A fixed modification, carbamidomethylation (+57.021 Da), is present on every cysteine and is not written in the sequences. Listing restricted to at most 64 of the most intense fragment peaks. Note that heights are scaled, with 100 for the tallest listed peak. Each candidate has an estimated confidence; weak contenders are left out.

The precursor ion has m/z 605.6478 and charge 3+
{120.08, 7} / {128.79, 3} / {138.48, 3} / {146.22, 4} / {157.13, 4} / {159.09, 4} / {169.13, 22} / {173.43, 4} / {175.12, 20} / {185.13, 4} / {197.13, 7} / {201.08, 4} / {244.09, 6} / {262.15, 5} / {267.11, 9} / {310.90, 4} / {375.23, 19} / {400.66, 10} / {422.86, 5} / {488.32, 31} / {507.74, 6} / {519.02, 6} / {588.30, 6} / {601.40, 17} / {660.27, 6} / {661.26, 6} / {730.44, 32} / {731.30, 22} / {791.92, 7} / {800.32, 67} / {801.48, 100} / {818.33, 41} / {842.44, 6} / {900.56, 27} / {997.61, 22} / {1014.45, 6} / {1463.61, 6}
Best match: HETYEASPVAELLLSR [firm]
Chemical formula: C80H127N21O27; Monoisotopic mass: 1813.9210 Da; Precursor error: +0.3 ppm; Share of listed intensity explained: 84%; Bond coverage: 12 of 15; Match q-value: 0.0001
Ion assignments: 175.12 y1 | 262.15 y2 | 375.23 y3 | 488.32 y4 | 601.40 y5 | 730.44 y6 | 801.48 y7 | 900.56 y8 | 997.61 y9 | 267.11 b2 | 660.27 b5 | 731.30 b6 | 818.33 b7 | 1014.45 b9 | 800.32 b7-H2O | 400.66 b7-H2O 2+ | 169.13 internal-PV-CO | 197.13 internal-PV | 201.08 internal-EA

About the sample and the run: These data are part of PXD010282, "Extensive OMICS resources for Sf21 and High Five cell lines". Organisms in this study: Spodoptera frugiperda and Trichoplusia ni. Sample details: strain: High Five; material: cells; extract: tryptic peptides, high pH reversed-phase prefractionated; method: MaxQuant Andromeda peak list, HCD FTMS. Proteins were cut into peptides with trypsin. Fragment m/z values are singly charged equivalents where a charge could be assigned, and as recorded otherwise.